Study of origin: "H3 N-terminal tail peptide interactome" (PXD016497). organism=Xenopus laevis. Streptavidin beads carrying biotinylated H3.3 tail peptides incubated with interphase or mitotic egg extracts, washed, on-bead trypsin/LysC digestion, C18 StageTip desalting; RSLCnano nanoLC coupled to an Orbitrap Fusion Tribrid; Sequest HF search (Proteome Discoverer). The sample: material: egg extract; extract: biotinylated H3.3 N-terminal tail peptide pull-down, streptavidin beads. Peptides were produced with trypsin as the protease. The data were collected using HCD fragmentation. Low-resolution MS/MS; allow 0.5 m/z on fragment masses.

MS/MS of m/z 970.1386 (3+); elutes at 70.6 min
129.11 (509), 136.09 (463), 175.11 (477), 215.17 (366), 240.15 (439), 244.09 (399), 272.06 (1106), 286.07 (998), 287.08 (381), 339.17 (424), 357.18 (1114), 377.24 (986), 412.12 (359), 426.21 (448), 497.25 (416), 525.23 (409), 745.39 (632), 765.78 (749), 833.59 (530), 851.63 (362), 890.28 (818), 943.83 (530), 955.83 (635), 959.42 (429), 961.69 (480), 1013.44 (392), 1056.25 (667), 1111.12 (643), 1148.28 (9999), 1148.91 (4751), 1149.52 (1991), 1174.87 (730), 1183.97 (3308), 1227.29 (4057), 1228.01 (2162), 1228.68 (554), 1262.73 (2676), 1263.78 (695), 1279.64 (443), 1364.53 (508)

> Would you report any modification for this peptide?
No, nothing to report.

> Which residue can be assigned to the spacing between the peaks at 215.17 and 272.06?
A residue mass of 57.02, that of glycine (G), matches the observed gap of 56.89.

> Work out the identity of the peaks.
175.11 y(1), 377.24 y(3), 745.39 y(6), 833.59 y(14)++, 890.28 y(15)++, 955.83 y(16)++, 1056.25 y(18)++, 1148.28 y(20)++, 765.78 y(20)+++, 1183.97 y(21)++, 1227.29 y(22)++, 1262.73 y(23)++, 215.17 b(2), 272.06 b(3), 525.23 b(6)-H2O, 244.09 a(3), 357.18 a(4), 136.09 imm Y

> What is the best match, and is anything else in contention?
VDGLASAPSSNMLNTVVYTQDRPDAMR
Confidence: secure

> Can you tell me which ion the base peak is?
The peak at m/z 1148.28 is assigned to y(20)++, which represents the last 20 residues (PSSNMLNTVVYTQDRPDAMR), charge 2+.